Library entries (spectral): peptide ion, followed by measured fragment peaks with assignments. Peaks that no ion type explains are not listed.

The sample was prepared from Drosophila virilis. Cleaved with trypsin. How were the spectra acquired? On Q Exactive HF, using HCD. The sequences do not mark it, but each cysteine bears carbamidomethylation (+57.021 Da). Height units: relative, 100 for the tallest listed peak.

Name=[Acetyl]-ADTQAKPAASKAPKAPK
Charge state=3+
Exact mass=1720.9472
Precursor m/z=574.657
- 129.10   100 <y1-H2O>
- 147.11   9 <y1>
- 226.16   37 <y2-H2O>
- 229.08   12 <b2>
- 244.17   63 <y2>
- 297.19   9 <y3-H2O>
- 315.20   19 <y3>
- 330.13   18 <b3>
- 368.23   12 <int. AKPA>
- 529.23   8 <b5>
- 533.32   34 <y11++>
- 540.35   47 <y5>
- 568.65   8 <p-H2O+++>
- 611.39   37 <y6>
- 632.89   23 <y13++>
- 826.52   9 <y8>
- 968.57   7 <y10>
- 1065.64   27 <y11>
$$$$
Probability: 0.99